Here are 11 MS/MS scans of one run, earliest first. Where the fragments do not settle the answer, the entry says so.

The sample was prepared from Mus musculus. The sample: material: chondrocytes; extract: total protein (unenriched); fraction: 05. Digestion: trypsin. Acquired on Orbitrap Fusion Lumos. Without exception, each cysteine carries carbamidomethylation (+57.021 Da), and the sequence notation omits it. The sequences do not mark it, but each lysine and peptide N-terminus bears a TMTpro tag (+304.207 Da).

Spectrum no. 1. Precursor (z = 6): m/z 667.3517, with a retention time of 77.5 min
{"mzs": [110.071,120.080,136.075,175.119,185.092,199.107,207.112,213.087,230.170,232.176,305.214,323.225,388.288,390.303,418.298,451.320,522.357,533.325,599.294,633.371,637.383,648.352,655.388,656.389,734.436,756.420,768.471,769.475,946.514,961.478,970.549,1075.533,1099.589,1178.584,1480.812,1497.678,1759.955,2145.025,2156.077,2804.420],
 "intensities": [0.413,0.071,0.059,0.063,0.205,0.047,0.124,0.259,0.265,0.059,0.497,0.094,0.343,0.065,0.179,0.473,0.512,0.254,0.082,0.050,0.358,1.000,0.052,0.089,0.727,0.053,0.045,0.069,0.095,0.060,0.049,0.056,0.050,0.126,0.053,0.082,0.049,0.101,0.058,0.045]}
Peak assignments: 451.32 y1 +K, 522.36 y2 +A, 637.38 y3 +D, 734.44 y4 +P, 946.51 y6 +PD, 418.30 b1 +I, 533.33 b2 +D, 648.35 b3 +D, 961.48 b6 +PTD, 1480.81 b8 +SK, 2145.03 b13, 390.30 a1, 185.09 int DP-CO, 199.11 int PT, 213.09 int DP, 110.07 H immonium, 305.21 whole tag
Assignment: IDDPTDSKPEDWDKPEHIPDPDAK and a sodium ion in place of a proton (+21.982 Da), position not fixed by the fragments - 0.40

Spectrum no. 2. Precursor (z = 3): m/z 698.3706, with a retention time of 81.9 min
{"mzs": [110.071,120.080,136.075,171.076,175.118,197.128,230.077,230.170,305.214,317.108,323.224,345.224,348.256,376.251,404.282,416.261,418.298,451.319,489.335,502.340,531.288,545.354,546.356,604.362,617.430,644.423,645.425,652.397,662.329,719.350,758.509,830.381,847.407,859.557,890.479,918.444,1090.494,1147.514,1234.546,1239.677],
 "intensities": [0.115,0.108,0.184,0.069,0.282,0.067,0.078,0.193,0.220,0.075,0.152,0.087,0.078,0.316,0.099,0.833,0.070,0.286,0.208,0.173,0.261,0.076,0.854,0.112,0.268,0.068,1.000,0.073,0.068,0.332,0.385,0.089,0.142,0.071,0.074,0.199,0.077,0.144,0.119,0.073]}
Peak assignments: 175.12 y1 +R, 345.22 y3 +AV, 416.26 y4 +A, 531.29 y5 +N(deam), 662.33 y6 +M, 719.35 y7 +G, 847.41 y8 +Q, 918.44 y9 +A, 1090.49 y11 +GD, 1147.51 y12 +G, 1234.55 y13 +S, 376.25 b1 +A, 489.34 b2 +I, 546.36 b3 +G, 645.43 b4 +V, 758.51 b5 +L, 859.56 b6 +T, 830.38 y8-NH3, 348.26 a1, 617.43 a4, 230.08 int GGD, 317.11 int SGGD, 305.21 whole tag
Assignment: AIGVLTSGGDAQGMN(deam)AAVR - 0.99
Formula: C81[13C]7H150N24[15N]2O30S | Intensity explained: 76%

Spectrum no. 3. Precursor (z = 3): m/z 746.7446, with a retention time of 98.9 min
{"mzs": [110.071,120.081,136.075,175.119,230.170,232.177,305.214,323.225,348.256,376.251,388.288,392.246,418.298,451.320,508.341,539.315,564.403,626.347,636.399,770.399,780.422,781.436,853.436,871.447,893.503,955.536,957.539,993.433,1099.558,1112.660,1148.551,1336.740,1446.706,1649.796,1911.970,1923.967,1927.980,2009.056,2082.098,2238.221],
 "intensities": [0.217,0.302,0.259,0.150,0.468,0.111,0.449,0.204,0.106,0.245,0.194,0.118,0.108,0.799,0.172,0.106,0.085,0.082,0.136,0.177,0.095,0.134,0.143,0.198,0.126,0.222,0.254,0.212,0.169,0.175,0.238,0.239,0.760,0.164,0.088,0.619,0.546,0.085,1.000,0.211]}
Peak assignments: 451.32 y1 +K, 508.34 y2 +G, 636.40 y3 +Q, 1112.66 y7, 376.25 b1 +A, 539.32 b2 +Y, 626.35 b3 +S, 770.40 b5 +GS, 348.26 a1, 2238.22 parent, 136.08 Y immonium, 305.21 whole tag
Assignment: AYSGSQIDILIDQGK + a sodium ion in place of a proton (+21.982 Da) (site open) - 0.90
Source protein: S-formylglutathione hydrolase (Esd, Q9R0P3)

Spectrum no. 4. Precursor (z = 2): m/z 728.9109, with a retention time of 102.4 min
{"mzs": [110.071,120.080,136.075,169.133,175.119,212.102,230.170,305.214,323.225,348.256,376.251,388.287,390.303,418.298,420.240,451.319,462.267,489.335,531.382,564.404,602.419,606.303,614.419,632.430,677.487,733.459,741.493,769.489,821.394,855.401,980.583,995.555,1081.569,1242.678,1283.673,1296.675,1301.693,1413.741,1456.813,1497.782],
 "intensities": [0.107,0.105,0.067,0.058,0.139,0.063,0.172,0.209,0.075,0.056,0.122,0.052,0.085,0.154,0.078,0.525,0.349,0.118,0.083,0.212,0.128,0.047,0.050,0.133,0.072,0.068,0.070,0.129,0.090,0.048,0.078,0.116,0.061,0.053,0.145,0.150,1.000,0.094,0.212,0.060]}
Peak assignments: 175.12 y1 +R, 462.27 y4 +VTS, 855.40 y7 +MFD, 1081.57 y9 +II, 376.25 b1 +A, 489.34 b2 +I, 602.42 b3 +I, 733.46 b4 +M, 995.56 b6 +FD, 348.26 a1, 1456.81 parent, 120.08 F immonium, 305.21 whole tag
Assignment: AIIMFDVTSR - 0.99
Formula: C59[13C]7H110N14[15N]2O18S | Intensity explained: 31% | Cleavage: one end was not made by the enzyme

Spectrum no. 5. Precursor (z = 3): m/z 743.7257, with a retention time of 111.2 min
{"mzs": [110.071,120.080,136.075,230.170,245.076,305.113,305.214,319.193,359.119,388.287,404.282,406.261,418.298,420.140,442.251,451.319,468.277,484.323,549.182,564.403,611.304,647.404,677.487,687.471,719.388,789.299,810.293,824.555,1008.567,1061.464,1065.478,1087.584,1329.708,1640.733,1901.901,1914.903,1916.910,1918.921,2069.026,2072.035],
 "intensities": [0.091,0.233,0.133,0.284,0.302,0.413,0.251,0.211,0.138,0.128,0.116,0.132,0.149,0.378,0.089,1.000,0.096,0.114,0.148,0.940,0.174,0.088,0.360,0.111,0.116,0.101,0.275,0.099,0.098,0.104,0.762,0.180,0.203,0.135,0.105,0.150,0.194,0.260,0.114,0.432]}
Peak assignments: nothing assigned
Assignment: unidentified

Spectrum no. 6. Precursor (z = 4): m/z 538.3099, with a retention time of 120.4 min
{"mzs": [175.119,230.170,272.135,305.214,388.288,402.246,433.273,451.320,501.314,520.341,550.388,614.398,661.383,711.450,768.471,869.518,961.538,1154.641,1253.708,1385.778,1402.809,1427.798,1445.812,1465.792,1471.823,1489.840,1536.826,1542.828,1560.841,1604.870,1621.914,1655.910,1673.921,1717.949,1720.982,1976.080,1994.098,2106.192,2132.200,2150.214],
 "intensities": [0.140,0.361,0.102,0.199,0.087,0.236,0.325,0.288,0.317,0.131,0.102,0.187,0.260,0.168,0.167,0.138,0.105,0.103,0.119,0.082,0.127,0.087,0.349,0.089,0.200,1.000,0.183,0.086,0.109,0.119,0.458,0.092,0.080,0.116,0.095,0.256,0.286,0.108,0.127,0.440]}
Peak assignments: nothing assigned
Assignment: no confident match

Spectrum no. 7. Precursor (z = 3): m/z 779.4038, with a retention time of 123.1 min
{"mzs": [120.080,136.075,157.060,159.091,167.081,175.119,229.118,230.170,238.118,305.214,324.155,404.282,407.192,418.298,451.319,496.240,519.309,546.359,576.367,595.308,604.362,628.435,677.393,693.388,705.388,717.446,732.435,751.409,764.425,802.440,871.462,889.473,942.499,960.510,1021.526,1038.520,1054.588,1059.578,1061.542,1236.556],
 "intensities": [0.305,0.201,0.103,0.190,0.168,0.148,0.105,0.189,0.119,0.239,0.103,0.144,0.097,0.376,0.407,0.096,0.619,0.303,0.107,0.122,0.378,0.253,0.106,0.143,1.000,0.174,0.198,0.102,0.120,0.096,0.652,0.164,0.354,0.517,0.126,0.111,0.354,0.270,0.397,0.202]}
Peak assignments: 604.36 b3 +EGI, 717.45 b4 +L, 1061.54 b7 +NDD, 576.37 a3, 136.08 Y immonium, 305.21 whole tag
Assignment: EGILNDDIYCPPETAVLL - 0.60

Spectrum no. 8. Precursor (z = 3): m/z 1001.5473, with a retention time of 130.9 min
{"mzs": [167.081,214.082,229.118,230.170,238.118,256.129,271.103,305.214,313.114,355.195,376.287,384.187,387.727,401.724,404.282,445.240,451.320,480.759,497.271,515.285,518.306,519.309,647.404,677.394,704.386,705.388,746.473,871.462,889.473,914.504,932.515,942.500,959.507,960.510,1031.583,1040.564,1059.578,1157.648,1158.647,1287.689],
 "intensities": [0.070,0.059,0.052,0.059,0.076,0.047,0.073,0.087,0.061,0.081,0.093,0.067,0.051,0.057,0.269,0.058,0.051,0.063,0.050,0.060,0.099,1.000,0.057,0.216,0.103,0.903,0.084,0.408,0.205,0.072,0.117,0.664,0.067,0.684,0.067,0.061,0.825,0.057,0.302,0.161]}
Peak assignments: 451.32 y1 +K, 647.40 b4, 746.47 b5 +V, 1158.65 b9-H2O, 305.21 whole tag
Assignment: TALGVSELTVTDLFQAIDQEDK picked at isotope +1 - 0.55 / PSRPPSHPSAHGSPAPVSTM(ox)PKR - 0.15
The evidence is split between these peptides.

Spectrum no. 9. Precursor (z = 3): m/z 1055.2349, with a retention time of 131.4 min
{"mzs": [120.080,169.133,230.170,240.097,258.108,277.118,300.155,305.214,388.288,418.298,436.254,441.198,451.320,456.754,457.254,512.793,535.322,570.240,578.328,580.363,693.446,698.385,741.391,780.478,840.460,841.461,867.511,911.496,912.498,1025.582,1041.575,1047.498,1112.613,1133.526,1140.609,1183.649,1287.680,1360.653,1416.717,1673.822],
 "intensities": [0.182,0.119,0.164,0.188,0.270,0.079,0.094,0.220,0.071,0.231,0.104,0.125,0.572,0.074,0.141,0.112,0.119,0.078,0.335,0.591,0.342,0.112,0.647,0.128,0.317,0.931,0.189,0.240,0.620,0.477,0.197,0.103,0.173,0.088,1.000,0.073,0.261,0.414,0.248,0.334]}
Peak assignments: 451.32 y1 +K, 580.36 y2 +E, 693.45 y3 +L, 436.25 b1 +M, 535.32 b2 +V, 698.39 b3 +Y, 1133.53 b7, 1360.65 b9 +LN, 300.16 int EAV, 441.20 int PVED, 570.24 int PVEDE, 305.21 whole tag
Assignment: MVYSTCSLNPVEDEAVIAALLEK picked at isotope +3 - 0.90
Formula: C127[13C]14H232N28[15N]4O44S2 | Intensity explained: 27% | Source protein: RNA cytosine C(5)-methyltransferase NSUN2 (Nsun2, Q1HFZ0)

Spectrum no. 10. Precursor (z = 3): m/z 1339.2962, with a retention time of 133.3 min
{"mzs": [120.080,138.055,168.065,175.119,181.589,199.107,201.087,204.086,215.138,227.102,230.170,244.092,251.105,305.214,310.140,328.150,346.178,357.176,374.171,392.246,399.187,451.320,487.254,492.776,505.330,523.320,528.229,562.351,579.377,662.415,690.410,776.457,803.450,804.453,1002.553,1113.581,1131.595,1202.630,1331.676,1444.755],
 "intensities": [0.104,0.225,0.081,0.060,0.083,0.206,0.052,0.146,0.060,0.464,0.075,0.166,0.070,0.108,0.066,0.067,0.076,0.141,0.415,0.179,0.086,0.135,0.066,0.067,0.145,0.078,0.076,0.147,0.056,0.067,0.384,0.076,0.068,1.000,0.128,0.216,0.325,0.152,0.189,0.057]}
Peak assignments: 251.11 y2 +TM, 392.25 b1 +S, 505.33 b2 +L, 562.35 b3 +G, 690.41 b4 +Q, 804.45 b5 +N, 1002.55 b7 +PT, 1131.60 b8 +E, 1202.63 b9 +A, 1331.68 b10 +E, 1444.76 b11 +L, 346.18 y3-H2O, 1113.58 b8-H2O, 662.42 a4, 776.46 a5, 199.11 int PT, 201.09 int EA, 215.14 int TI, 227.10 int PE, 244.09 int QD, 310.14 int PTE-H2O, 328.15 int PTE, 357.18 int LQD, 374.17 int FPE, 399.19 int PTEA, 487.25 int PEFL, 528.23 int PTEAE, 120.08 F immonium, 305.21 whole tag
Assignment: SLGQNPTEAELQDMINEVDADGNGTIDFPEFLTM - 0.90
Formula: C166[13C]7H268N40[15N]2O63S2 | Intensity explained: 83% | Cleavage: one end was not made by the enzyme

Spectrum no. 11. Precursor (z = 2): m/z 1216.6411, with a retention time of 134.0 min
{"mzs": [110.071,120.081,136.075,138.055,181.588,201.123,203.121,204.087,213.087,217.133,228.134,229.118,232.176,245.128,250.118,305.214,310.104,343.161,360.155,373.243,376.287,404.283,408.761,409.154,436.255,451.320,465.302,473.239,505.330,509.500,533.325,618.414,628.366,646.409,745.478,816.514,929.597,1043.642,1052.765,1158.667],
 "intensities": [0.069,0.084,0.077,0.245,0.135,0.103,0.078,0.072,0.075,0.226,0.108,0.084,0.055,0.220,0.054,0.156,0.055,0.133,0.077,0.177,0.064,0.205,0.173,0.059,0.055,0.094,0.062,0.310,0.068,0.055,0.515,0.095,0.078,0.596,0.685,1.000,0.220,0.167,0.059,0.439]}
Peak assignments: 404.28 b1 +V, 533.33 b2 +E, 646.41 b3 +I, 745.48 b4 +V, 816.51 b5 +A, 929.60 b6 +I, 1043.64 b7 +N, 1158.67 b8 +D, 376.29 a1, 505.33 a2, 618.41 a3, 201.12 int ID-CO, 213.09 int DP, 217.13 int PF-CO, 228.13 int IN, 229.12 int ID, 245.13 int PF, 343.16 int IND, 360.16 int DPF, 409.15 int NYM, 473.24 int DPFI, 120.08 F immonium, 136.08 Y immonium, 305.21 whole tag
Assignment: VEIVAINDPFIDLNYMVY - 0.90
Formula: C108[13C]7H175N21[15N]2O32S | Intensity explained: 79% | Cleavage: one end was not made by the enzyme